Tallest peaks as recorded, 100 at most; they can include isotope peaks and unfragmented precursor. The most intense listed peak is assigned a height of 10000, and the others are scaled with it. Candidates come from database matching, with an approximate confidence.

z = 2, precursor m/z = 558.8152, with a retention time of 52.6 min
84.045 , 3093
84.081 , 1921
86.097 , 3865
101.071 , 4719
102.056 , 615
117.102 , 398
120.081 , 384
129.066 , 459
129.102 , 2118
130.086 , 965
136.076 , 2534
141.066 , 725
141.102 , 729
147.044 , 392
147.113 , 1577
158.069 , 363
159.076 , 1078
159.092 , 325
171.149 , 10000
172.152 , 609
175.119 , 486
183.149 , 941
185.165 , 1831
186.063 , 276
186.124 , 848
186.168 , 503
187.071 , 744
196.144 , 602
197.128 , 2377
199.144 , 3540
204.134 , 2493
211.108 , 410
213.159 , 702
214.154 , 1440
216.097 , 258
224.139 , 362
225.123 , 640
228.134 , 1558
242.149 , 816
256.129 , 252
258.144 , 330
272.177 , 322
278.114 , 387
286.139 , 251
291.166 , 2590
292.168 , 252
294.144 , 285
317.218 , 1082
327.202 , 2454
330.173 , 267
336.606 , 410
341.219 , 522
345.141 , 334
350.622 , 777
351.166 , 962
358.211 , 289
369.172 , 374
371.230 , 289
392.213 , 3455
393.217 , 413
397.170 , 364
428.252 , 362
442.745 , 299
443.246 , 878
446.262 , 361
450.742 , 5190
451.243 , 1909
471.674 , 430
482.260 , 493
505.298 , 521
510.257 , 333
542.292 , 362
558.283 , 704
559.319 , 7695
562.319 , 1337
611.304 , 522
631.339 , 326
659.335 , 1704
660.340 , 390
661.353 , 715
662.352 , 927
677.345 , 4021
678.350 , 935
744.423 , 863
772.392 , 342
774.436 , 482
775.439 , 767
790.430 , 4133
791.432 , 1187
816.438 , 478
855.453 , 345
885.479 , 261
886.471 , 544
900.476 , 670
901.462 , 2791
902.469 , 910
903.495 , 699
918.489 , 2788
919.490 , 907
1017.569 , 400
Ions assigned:
a2 171.149
y9-H2O++ 450.742
immonium Q 101.071
y8 790.430
y7 677.345
immonium L/I 86.097
b2 199.144
y4 392.213
immonium Q-NH3 84.045
y9-NH3 901.462
y9 918.489
y3 291.166
y2 204.134
b3 327.202
y1-H2O 129.102
immonium K-NH3 84.081
y9-H2O++ M+1 451.243
y7-H2O 659.335
y1 147.113
internal-VQ 228.134
internal-QI-CO 214.154
y6 562.319
y8 M+1 791.432
y1-NH3 130.086
y7 M+1 678.350
y9-NH3 M+1 902.469
y9 M+1 919.490
y2-H2O 186.124
internal-QI 242.149
y9-H2O 900.476
a2 M+1 172.152
internal-VQI 341.219
y5 505.298
y4 M+1 393.217
y7-H2O M+1 660.340
y7-H2O++ 330.173
y3 M+1 292.168
internal-IS[Formyl]G 286.139
Call: VVQIS[Formyl]GLTSGK (0.90)
PTMs: formylation on S5; Chemical formula: C48H85N13O17; Calculated mass: 1115.6186 Da; Precursor mass error: -2.5 ppm; Matched intensity: 64%; Backbone bonds with an ion: 9 of 10; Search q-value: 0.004

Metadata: This sample is of Segatella baroniae B14 origin. Conditions of this sample: strain: B14; material: cells; medium: M2-B. Digestion was done with trypsin. Mass spectrometer: Q Exactive HF. Fragmentation method: HCD.